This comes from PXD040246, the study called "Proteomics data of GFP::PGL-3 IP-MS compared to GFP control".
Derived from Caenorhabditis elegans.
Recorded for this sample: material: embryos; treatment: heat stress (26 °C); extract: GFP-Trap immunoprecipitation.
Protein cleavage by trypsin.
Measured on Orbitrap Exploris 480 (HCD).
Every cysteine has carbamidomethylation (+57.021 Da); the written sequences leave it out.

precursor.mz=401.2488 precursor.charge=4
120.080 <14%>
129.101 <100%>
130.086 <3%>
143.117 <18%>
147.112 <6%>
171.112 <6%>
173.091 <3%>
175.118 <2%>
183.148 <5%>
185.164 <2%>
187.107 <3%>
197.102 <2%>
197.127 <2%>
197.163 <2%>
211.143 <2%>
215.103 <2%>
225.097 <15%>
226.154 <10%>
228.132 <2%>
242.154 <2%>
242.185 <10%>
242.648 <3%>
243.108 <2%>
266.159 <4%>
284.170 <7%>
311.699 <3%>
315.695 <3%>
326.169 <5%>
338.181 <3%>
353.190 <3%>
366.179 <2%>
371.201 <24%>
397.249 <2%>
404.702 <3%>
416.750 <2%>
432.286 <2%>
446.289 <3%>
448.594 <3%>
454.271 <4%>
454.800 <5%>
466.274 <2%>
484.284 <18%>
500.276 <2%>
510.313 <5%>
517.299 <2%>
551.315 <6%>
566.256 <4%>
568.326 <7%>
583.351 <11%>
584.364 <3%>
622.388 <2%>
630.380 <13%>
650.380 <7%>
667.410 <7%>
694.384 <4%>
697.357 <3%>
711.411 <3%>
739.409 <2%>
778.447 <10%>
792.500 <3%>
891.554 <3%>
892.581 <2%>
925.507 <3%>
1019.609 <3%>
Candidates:
  LKPKPIDVQVISHK (0.99)
Modifications: none
Calculated monoisotopic mass: 1600.9665 Da
Precursor error: -0.2 ppm
Intensity explained: 59%
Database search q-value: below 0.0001
Measured neutral mass: 1600.966 Da
Peak assignments: 129.101: y1-H2O; 130.086: y1-NH3; 147.112: y1; 242.185: b2; 242.648: y4 2+; 266.159: y2-H2O; 284.170: y2; 326.169: int(PID); 338.181: int(ISH); 353.190: y3-H2O; 371.201: y3; 446.289: b8 2+; 454.271: y12 3+; 466.274: y4-H2O; 484.284: y4; 510.313: b9 2+; 551.315: int(PKPID); 568.326: y10 2+; 583.351: y5; 650.380: int(PKPIDV); 694.384: y6-NH3; 711.411: y6; 792.500: b7; 891.554: b8; 925.507: y8; 1019.609: b9